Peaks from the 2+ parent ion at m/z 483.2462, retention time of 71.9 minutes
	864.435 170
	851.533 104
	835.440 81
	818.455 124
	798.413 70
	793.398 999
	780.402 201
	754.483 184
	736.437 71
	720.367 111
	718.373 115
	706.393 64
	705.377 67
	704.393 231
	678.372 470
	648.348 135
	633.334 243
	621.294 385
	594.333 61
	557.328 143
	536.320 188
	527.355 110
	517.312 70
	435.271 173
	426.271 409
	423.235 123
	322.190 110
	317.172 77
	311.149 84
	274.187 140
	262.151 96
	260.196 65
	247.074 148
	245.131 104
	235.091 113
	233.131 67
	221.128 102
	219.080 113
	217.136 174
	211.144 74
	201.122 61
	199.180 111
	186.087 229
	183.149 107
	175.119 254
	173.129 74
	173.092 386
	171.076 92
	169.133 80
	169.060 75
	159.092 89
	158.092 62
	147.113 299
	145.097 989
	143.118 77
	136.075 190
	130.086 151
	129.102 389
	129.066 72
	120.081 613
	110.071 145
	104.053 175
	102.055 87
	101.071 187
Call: TADGWIFR
Match confidence: high, 99%
Precursor error: +1.2 ppm
Explained intensity: 37%
Bond coverage: 6 of 7
Residues whose order the peaks leave open: G4-W5
Peak labels: Imm-F (120.081), a2 (145.097), y1-NH3 (158.092), Imm-W (159.092), b2 (173.092), y1 (175.119), y2 (322.190), y3 (435.271), y5 (678.372), y6 (793.398), y7 (864.435)

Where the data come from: Protein cleavage by trypsin. Fragmentation by HCD; spectra measured on Orbitrap Exploris 480.